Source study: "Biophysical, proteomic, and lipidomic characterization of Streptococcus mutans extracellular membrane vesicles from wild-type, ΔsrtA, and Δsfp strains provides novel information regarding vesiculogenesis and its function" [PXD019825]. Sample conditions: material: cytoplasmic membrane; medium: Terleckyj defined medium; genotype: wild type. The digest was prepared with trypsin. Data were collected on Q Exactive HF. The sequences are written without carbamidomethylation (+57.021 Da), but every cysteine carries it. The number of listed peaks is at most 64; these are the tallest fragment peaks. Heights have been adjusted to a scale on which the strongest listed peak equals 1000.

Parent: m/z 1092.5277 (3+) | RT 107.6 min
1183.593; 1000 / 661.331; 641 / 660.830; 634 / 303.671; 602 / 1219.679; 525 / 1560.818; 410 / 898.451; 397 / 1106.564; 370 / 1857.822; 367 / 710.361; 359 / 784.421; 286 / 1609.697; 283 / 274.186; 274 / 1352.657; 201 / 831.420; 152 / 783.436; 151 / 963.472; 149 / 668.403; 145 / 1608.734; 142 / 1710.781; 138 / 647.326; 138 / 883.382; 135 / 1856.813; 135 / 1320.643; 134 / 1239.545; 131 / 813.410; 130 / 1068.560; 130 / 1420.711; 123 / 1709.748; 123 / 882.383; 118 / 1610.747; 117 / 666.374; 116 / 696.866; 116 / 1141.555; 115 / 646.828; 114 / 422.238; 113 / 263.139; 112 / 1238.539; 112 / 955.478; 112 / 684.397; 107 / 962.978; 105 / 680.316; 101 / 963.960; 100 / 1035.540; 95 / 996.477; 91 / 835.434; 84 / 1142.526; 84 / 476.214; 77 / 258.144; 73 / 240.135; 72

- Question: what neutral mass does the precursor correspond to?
  3274.561 Da, which is the difference m/z − 1.00728 multiplied by 3.

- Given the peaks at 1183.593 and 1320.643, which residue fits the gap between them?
  The two peaks differ by 137.050; this matches histidine (H), residue mass 137.059.

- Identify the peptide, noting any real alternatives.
  RLGIIDDDGIDHVFTGAELNELSDEEFQK, probability 99%

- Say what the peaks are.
  - 1183.593: b11
- 661.331: b12²⁺ M+1
- 660.830: b12²⁺
- 898.451: b8
- 710.361: b13²⁺
- 783.436: b7
- 963.472: b18²⁺ M+1
- 668.403: b6
- 1608.734: y14
- 1856.813: y16
- 1320.643: b12
- 1239.545: y10 M+1
- 1068.560: b10
- 1709.748: y15
- 882.383: y7
- 422.238: y3
- 1238.539: y10
- 955.478: b9
- 962.978: b18²⁺
- 680.316: y5
- 258.144: y2-NH3

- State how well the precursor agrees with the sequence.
  Theory gives m/z 1092.5283; the error is then -0.5 ppm.

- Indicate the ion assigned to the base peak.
  The peak at m/z 1183.593 belongs to b11, i.e. the first 11 residues (RLGIIDDDGID), charge 1+.

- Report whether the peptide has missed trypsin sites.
  1, on the C-terminal side of R1.

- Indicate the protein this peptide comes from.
  P-type Ca(2+) transporter (IGS65_004415, A0AAX1K4V7), residues 560 to 588.